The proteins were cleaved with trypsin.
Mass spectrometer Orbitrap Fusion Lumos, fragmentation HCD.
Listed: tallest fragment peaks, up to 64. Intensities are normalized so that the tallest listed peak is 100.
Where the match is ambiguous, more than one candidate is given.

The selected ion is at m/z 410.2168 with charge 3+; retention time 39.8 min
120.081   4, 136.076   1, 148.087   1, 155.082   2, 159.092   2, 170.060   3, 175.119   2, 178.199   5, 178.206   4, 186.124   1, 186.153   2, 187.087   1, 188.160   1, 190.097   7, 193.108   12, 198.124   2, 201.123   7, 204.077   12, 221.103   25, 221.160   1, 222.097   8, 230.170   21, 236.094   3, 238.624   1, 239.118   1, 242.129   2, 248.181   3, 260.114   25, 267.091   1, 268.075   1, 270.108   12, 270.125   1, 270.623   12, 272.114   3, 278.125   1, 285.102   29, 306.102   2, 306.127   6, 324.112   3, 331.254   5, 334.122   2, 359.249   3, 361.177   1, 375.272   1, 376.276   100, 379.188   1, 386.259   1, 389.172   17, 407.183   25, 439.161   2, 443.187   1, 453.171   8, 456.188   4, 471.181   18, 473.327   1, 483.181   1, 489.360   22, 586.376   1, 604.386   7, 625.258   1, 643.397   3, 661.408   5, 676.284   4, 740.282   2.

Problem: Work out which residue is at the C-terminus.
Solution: K = lysine.

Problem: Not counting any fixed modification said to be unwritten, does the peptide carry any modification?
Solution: Affirmative: oxidation on M2 and a TMT 6/10/11-plex tag on K8.

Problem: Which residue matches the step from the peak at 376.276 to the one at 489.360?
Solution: With a residue mass of 113.084, leucine or isoleucine (L/I) matches the gap of 113.084.

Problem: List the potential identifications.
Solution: HM(+15.99)WPGDIK(+229.16)
Confidence in the match: good
Alternatives: none

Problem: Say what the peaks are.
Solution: 155.082 -> int PG, 159.092 -> Imm-W, 221.103 -> b2-CH4SO, 230.170 -> whole tag, 236.094 -> b3(2+), 267.091 -> b2-H2O, 270.108 -> int PGD, 285.102 -> b2, 306.127 -> int M(+15.99)W-CO, 334.122 -> int M(+15.99)W, 359.249 -> y1-NH3, 376.276 -> y1, 407.183 -> b3-CH4SO, 443.187 -> a3, 453.171 -> b3-H2O, 456.188 -> int WPGD, 471.181 -> b3, 489.360 -> y2, 586.376 -> y3-H2O, 604.386 -> y3, 625.258 -> b5, 643.397 -> y4-H2O, 661.408 -> y4, 676.284 -> b6-CH4SO, 740.282 -> b6

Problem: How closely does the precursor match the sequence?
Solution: Calculated m/z: 410.2164; error: +1.0 ppm.